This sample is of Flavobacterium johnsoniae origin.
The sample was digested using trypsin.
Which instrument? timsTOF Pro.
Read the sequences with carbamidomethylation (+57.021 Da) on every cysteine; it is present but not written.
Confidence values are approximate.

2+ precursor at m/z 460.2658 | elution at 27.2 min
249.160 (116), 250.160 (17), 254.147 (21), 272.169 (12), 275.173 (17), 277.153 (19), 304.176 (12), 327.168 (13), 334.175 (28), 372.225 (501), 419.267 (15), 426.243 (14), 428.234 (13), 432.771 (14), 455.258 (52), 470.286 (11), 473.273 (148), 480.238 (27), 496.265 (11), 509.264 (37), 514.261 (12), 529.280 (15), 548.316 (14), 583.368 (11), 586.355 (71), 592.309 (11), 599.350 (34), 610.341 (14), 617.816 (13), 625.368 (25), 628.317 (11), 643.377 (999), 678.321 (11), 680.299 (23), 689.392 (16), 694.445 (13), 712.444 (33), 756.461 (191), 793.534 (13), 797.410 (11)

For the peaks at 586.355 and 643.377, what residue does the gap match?
Gap 57.022: glycine (G), residue mass 57.021.

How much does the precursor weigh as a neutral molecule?
918.517 Da, obtained as 2 × (m/z − 1.00728).

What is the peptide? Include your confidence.
YLGLTPGAK, confident

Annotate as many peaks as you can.
| m/z | ion |
|---|---|
| 643.377 | y_7 |
| 372.225 | y_4 |
| 756.461 | y_8 |
| 473.273 | y_5 |
| 249.160 | a_2 |
| 586.355 | y_6 |
| 455.258 | y_5-H2O |
| 334.175 | b_3 |
| 625.368 | y_7-H2O |
| 277.153 | b_2 |
| 275.173 | y_3 |
| 548.316 | b_5 |
| 327.168 | int(TPGA) |

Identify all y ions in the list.
y3, y4, y5, y6, y7 and y8.

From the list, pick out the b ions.
b2, b3 and b5.